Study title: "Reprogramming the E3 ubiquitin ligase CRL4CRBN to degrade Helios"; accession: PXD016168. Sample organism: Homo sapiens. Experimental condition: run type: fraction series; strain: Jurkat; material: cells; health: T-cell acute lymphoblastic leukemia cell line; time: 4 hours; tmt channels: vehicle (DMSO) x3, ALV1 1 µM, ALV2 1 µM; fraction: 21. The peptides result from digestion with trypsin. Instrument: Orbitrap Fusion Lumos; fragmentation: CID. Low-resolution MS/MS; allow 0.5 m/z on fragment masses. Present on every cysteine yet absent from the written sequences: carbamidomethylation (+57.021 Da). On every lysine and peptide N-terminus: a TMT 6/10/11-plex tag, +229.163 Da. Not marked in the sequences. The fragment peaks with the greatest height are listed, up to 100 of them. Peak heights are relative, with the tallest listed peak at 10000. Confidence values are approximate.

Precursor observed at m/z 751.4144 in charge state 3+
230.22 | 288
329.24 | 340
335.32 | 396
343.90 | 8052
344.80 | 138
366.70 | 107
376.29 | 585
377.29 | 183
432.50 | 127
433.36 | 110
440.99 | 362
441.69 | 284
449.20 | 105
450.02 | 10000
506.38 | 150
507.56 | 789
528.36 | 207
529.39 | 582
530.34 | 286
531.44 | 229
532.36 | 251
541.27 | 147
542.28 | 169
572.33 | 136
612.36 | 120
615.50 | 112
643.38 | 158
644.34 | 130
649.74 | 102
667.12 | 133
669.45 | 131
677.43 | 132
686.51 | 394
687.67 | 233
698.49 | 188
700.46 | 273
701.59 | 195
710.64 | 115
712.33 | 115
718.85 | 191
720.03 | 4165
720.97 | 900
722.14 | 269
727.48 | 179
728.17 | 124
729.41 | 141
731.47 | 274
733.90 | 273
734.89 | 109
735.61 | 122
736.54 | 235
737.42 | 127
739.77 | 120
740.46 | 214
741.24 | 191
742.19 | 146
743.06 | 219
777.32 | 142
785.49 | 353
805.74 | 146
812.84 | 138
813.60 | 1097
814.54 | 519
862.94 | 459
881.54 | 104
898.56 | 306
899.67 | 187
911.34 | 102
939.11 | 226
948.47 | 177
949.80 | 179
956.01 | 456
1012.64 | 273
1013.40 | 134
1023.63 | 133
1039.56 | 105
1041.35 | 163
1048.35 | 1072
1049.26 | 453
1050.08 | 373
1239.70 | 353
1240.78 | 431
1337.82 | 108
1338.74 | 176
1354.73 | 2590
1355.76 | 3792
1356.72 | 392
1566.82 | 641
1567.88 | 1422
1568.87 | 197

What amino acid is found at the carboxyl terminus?
Lysine (K).

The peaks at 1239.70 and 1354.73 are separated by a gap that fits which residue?
A residue mass of 115.03, that of aspartate (D), matches the observed gap of 115.03.

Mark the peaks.
343.90 [y4++], 376.29 [y1], 377.29 [y1 isotope], 450.02 [y6++], 507.56 [y7++], 529.39 [b3], 532.36 [y2], 686.51 [y4], 687.67 [y4 isotope], 700.46 [b5], 720.03 [y11++], 785.49 [a6], 813.60 [b6], 814.54 [b6 isotope], 898.56 [y6], 899.67 [y6 isotope], 939.11 [b16++], 1239.70 [b10], 1354.73 [b11], 1566.82 [b13]

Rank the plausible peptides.
LGENGLPISEDPDGPRK
Certainty: near certain, 99%

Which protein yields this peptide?
POZ-, AT hook-, and zinc finger-containing protein 1 (PATZ1, Q9HBE1), residues 331 to 347.